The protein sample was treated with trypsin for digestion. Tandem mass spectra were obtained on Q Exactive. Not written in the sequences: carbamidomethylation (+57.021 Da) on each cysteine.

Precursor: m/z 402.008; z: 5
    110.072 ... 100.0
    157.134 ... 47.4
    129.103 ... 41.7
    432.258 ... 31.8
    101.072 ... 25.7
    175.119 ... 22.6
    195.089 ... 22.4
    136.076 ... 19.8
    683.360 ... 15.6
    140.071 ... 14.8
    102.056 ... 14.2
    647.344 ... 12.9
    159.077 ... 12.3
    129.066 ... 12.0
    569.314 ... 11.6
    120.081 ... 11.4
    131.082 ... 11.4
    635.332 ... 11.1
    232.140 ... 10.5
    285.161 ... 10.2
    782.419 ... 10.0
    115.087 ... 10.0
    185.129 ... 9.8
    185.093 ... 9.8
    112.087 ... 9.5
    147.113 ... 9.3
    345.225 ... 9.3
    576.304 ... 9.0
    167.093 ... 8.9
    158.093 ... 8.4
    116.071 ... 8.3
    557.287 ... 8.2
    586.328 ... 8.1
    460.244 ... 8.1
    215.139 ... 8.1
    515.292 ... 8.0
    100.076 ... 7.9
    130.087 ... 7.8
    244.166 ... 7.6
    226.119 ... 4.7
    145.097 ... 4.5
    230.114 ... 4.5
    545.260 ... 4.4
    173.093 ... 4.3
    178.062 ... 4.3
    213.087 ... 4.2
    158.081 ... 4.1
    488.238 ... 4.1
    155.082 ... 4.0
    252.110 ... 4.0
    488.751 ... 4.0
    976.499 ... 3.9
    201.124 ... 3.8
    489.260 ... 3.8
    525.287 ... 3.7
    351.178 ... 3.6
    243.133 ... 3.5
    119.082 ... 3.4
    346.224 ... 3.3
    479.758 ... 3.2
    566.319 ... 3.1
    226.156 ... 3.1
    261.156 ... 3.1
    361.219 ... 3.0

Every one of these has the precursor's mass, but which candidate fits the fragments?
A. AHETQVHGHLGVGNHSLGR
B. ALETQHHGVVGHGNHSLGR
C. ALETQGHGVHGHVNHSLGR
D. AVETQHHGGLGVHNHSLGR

Answer C: ALETQGHGVHGHVNHSLGR.

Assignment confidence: 99%
Assigned peaks: 101.072 = imm(Q), 102.056 = imm(E), 110.072 = imm(H), 112.087 = imm(R-NH3), 157.134 = a2+, 158.093 = y1-NH3+, 167.093 = int GH-CO, 175.119 = y1+, 185.129 = b2+, 195.089 = int GH, 201.124 = int SL, 215.139 = int LE-CO, 230.114 = int TQ, 232.140 = y2+, 243.133 = int LE, 252.110 = int NH, 285.161 = y5++, 345.225 = y3+, 351.178 = int HVN, 432.258 = y4+, 460.244 = y8++, 479.758 = y9-H2O++, 488.238 = int HVNH, 488.751 = y9++, 557.287 = y10++, 569.314 = y5+, 635.332 = y12++, 683.360 = y6+, 782.419 = y7+, 976.499 = y9+